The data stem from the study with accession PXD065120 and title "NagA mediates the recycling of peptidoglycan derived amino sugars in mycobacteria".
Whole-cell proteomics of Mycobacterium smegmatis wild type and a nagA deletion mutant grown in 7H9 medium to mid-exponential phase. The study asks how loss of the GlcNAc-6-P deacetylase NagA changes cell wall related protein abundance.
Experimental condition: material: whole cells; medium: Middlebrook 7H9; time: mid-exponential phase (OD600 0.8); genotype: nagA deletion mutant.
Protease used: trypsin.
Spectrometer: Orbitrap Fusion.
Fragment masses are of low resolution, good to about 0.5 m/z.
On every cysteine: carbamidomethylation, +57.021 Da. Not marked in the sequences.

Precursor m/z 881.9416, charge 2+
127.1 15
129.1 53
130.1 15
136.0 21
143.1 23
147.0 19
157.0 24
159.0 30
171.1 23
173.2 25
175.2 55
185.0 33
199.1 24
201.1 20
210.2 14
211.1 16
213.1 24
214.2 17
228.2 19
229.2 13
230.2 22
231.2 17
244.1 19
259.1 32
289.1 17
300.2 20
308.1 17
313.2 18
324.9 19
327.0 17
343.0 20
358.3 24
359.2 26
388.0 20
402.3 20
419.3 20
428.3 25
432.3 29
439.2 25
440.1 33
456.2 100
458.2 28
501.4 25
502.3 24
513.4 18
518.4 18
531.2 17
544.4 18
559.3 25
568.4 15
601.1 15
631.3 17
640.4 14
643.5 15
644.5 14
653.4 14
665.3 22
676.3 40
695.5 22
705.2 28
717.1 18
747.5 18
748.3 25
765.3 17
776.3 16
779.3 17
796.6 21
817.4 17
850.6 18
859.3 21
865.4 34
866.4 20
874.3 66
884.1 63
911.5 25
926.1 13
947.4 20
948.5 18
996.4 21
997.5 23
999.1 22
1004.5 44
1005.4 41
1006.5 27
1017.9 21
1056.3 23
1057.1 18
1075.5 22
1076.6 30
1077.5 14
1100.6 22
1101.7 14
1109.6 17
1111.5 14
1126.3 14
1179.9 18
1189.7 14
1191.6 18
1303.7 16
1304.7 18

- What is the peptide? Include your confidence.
  GVVGFDIAGAEAGYPPSR
Match confidence: almost certain, 99%

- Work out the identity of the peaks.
  * 129.1 = a_2
* 136.0 = Imm-Y
* 175.2 = y_1
* 228.2 = a_3
* 313.2 = b_4
* 359.2 = y_3
* 432.3 = a_5
* 439.2 = y_4-NH3
* 456.2 = y_4
* 676.3 = y_6
* 747.5 = y_7
* 947.4 = y_9
* 1004.5 = y_10
* 1075.5 = y_11
* 1303.7 = y_13

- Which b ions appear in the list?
  b4.

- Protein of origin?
  Adenosine deaminase (add, A0QT14), residues 177 to 194.